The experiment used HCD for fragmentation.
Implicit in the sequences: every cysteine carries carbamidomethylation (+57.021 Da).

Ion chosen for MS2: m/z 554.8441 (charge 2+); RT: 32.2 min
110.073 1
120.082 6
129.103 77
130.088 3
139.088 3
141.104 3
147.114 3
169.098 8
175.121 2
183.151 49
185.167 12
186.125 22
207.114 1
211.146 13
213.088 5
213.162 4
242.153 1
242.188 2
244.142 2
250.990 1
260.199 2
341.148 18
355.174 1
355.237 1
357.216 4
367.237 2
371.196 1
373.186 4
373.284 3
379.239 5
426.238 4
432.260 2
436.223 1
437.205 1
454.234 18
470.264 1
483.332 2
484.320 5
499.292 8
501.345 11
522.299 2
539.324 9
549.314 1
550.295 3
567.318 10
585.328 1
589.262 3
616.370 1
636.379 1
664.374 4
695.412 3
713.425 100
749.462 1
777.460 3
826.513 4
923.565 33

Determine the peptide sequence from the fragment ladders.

At charge 2+, a precursor m/z of 554.8441 gives a neutral mass of 1107.674 Da.

y series, reading in from the C-terminus, initial value water plus a proton (19.018):
y1 147.114: +128.096 = K
y2 260.199: +113.085 = L/I
y3 373.284: +113.085 = L/I
y4 501.345: +128.061 = Q
y5 616.370: +115.025 = D
y6 713.425: +97.055 = P
y7 826.513: +113.088 = L/I
y8 923.565: +97.052 = P
Whole peptide (MH+) minus the last y ion: 185.12 = a gap, perhaps G + K

Result: <gap 185.12>PLPDQLLK, incomplete where a mass is shown. Leu and Ile weigh the same, so both are written L.

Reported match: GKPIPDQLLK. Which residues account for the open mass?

The gap of 185.12 is GK, calculated 185.116.
The peptide's calculated mass is 1107.665 Da.

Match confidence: 99%
Matched peaks: 129.103 is y1-H2O, 130.088 is y1-NH3, 147.114 is y1, 169.098 is b2-NH3, 183.151 is int PI-CO, 186.125 is b2, 211.146 is int PI, 213.088 is int PD, 242.153 is int QL, 242.188 is y2-H2O, 260.199 is y2, 341.148 is int PDQ, 355.237 is int QLL, 357.216 is y6(2+), 373.284 is y3, 379.239 is b4-NH3, 454.234 is int IPDQ, 470.264 is int DQLL, 483.332 is y4-H2O, 484.320 is y4-NH3, 501.345 is y4, 567.318 is int PDQLL, 616.370 is y5, 664.374 is int PIPDQL, 695.412 is y6-H2O, 713.425 is y6, 826.513 is y7, 923.565 is y8